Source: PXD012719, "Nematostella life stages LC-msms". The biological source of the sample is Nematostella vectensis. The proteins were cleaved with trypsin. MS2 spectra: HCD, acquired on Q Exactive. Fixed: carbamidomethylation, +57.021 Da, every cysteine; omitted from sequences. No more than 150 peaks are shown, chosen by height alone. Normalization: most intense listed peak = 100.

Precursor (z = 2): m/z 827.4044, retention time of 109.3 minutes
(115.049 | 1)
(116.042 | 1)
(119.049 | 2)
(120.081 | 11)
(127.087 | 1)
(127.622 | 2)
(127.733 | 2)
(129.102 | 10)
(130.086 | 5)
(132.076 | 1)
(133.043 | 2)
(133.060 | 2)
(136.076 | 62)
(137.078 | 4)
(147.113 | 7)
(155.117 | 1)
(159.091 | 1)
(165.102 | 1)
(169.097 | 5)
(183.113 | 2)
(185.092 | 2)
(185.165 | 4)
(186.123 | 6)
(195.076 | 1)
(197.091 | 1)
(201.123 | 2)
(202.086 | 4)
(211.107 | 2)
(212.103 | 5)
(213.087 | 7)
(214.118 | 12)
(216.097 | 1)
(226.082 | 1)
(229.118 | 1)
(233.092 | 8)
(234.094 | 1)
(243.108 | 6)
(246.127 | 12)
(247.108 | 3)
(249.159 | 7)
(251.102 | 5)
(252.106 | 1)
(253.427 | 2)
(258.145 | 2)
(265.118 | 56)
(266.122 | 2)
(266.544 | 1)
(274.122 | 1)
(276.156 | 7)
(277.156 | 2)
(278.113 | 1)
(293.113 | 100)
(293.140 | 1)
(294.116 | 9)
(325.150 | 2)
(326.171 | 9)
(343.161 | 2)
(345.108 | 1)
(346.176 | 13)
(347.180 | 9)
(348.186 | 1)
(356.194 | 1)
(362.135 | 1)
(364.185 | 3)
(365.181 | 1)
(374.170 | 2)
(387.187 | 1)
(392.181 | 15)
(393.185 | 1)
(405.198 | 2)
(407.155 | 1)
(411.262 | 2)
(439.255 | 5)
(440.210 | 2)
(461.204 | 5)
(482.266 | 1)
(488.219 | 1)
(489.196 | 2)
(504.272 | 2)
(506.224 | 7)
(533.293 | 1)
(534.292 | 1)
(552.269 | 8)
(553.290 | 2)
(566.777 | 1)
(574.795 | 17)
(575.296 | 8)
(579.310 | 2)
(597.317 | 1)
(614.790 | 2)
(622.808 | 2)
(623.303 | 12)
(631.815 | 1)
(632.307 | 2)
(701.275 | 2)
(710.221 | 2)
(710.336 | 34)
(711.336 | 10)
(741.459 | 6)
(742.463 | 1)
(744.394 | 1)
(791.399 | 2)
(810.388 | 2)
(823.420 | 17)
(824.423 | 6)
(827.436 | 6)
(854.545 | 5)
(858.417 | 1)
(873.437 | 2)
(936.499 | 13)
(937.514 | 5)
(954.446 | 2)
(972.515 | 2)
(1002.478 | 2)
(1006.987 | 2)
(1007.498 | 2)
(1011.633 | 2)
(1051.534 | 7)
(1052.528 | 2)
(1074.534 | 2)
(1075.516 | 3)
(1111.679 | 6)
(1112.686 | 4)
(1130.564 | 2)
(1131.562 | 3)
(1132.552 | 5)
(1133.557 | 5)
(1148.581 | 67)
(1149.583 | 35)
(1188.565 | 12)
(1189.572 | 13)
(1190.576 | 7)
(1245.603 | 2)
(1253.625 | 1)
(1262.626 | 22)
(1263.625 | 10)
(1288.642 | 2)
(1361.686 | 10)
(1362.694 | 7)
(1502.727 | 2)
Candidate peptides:
#1 YEVNPDLISAFEEK - 0.99
Mods: none | Chemical formula: C75H112N16O26 | Mass error: +0.5 ppm | Bonds covered: 12 of 13 | Protein match: CTP synthase (NEMVEDRAFT_v1g239752, A7RPD3) | Protein's organism: Nematostella vectensis | Precursor neutral mass: 1652.794 Da
Explained peaks: 293.113 b2, 1148.581 y10, 136.076 imm Y, 265.118 a2, 1149.583 y10 isotope, 710.336 y6, 1262.626 y11, 823.420 y7, 574.795 y10++, 392.181 b3, 936.499 y8, 623.303 y5, 214.118 VN internal, 120.081 imm F, 1361.686 y12, 711.336 y6 isotope, 129.102 y1-H2O, 1263.625 y11 isotope, 326.171 PDL internal, 294.116 b2 isotope, 552.269 y4, 575.296 y10++ isotope, 213.087 PD internal, 147.113 y1, 506.224 b4, 1051.534 y9, 1362.694 y12 isotope, 276.156 y2, 824.423 y7 isotope, 186.123 VN-CO internal, 439.255 PDLI internal, 130.086 y1-NH3, 212.103 NP internal, 137.078 imm Y isotope, 1131.562 y10-NH3, 364.185 a3, 343.161 EVN internal, 405.198 y3, 185.092 PD-CO internal, 701.275 b6-NH3, 266.122 a2 isotope, 201.123 IS internal, 211.107 EV-H2O internal, 258.145 y2-H2O, 183.113 IS-H2O internal, 1052.528 y9 isotope, 1245.603 y11-NH3, 325.150 EVN-H2O internal, 1130.564 y10-H2O, 489.196 b4-NH3, 374.170 b3-H2O, 622.808 y11-H2O++, 387.187 y3-H2O, 393.185 b3 isotope, 631.815 y11++, 229.118 EV internal, 488.219 b4-H2O